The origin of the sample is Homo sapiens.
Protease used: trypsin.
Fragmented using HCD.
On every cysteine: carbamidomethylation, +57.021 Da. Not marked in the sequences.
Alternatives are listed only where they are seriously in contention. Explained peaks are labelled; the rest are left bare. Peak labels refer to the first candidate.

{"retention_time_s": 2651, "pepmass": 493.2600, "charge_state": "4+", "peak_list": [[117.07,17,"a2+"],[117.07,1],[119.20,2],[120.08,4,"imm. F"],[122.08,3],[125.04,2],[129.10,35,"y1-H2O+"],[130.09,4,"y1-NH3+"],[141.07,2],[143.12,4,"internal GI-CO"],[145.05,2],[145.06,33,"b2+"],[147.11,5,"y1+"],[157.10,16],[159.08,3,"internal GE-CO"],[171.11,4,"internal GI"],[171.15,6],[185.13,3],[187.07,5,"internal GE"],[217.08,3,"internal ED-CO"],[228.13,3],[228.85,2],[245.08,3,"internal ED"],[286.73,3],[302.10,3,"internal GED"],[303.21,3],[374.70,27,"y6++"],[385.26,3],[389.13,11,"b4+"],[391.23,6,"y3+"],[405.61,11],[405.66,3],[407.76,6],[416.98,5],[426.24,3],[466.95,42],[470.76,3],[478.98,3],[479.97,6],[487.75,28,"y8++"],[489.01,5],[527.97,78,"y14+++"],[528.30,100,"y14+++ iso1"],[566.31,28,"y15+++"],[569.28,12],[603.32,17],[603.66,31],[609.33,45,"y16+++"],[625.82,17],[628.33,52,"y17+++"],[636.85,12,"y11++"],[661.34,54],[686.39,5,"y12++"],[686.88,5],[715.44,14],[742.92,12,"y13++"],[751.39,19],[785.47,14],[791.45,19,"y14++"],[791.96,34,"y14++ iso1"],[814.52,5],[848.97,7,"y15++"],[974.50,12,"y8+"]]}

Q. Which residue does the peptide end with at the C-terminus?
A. K, lysine.

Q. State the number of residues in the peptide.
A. The peptide has 18 residues.

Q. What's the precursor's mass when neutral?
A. M = (m/z − 1.00728) × 4 = 1969.011 Da.

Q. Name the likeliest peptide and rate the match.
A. SGEDPLVKGIPEDKNPFK (0.99)

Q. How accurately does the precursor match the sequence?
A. Since the calculated m/z is 493.2612, the error works out to -2.4 ppm.

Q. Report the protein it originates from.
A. Guanine nucleotide-binding protein G(I)/G(S)/G(O) subunit gamma-11 (GNG11, P61952), residues 48 to 65; it is shared, with other genes numbering 1.

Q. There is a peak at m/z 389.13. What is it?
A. The peak at m/z 389.13 belongs to b4+, i.e. the first 4 residues (SGED), charge 1+.

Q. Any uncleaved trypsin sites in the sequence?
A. 2, on the C-terminal side of K8 and K14.